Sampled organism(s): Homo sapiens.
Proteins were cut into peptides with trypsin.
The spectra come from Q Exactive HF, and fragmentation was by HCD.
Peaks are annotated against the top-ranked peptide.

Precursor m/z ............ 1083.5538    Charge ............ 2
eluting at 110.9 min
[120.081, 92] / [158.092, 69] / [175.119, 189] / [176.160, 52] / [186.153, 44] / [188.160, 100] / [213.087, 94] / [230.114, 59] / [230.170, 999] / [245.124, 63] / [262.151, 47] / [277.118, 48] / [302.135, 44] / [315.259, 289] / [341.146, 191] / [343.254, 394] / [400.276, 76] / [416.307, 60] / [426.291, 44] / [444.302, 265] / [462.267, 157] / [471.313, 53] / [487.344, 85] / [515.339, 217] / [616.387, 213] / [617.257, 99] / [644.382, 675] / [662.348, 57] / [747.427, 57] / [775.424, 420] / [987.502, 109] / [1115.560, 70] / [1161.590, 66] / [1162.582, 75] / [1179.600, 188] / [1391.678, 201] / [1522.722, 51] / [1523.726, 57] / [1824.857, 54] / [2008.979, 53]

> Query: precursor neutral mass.
2165.093 Da [(m/z − 1.00728) × 2].

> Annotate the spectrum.
175.119 y1+, 262.151 y2+, 462.267 y4+, 662.348 y6+, 1179.600 y10+, 1522.722 y13+, 343.254 b1+, 444.302 b2+, 515.339 b3+, 644.382 b4+, 775.424 b5+, 987.502 b7+, 1115.560 b8+, 1391.678 b10+, 158.092 y1-NH3+, 245.124 y2-NH3+, 1161.590 y10-H2O+, 1162.582 y10-NH3+, 426.291 b2-H2O+, 315.259 a1+, 416.307 a2+, 487.344 a3+, 616.387 a4+, 747.427 a5+, 213.087 PD internal, 277.118 FE internal, 302.135 TAE internal, 341.146 PDQ internal, 617.257 PDQFE internal, 120.081 Imm-F, 230.170 intact tag, 1523.726 y13+ 13C

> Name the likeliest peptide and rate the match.
(+229.16)-LTAEMPDQFEIAETVSR (99%)